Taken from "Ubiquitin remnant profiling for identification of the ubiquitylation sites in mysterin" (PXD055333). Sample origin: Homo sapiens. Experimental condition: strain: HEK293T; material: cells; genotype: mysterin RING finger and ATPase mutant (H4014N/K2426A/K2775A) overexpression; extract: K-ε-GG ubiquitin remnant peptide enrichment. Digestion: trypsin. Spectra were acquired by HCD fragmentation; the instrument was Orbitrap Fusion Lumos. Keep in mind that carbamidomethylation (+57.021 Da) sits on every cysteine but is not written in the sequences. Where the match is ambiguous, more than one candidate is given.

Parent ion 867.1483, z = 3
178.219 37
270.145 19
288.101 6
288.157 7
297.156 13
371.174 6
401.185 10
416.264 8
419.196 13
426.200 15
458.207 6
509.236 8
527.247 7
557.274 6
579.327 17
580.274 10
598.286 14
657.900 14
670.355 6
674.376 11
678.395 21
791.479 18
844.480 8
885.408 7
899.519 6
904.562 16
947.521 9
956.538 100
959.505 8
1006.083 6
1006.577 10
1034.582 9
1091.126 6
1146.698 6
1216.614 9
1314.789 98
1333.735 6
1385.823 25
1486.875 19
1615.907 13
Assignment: LSSMLGVPAQETAPAK[GG]LIVYLQR
How sure: very high
PTMs: a diglycine remnant of ubiquitin on K16; Monoisotopic mass: 2598.4203 Da; Mass error: +1.0 ppm; Intensity explained: 77%; Bond coverage: 15 of 22
Fragment ions:
178.219 37 unassigned
270.145 19 b3-H2O
288.101 6 unassigned
288.157 7 b3
297.156 13 internal PAQ
371.174 6 unassigned
401.185 10 b4-H2O
416.264 8 y3
419.196 13 b4
426.200 15 internal PAQE
458.207 6 unassigned
509.236 8 unassigned
527.247 7 internal PAQET
557.274 6 unassigned
579.327 17 y4
580.274 10 unassigned
598.286 14 internal PAQETA
657.900 14 y10²⁺
670.355 6 b7-H2O
674.376 11 unassigned
678.395 21 y5
791.479 18 y6
844.480 8 unassigned
885.408 7 unassigned
899.519 6 unassigned
904.562 16 y7
947.521 9 unassigned
956.538 100 y16²⁺
959.505 8 unassigned
1006.083 6 y17²⁺
1006.577 10 y17²⁺ isotope
1034.582 9 y18²⁺
1091.126 6 y19²⁺
1146.698 6 y8
1216.614 9 unassigned
1314.789 98 y10
1333.735 6 unassigned
1385.823 25 y11
1486.875 19 y12
1615.907 13 y13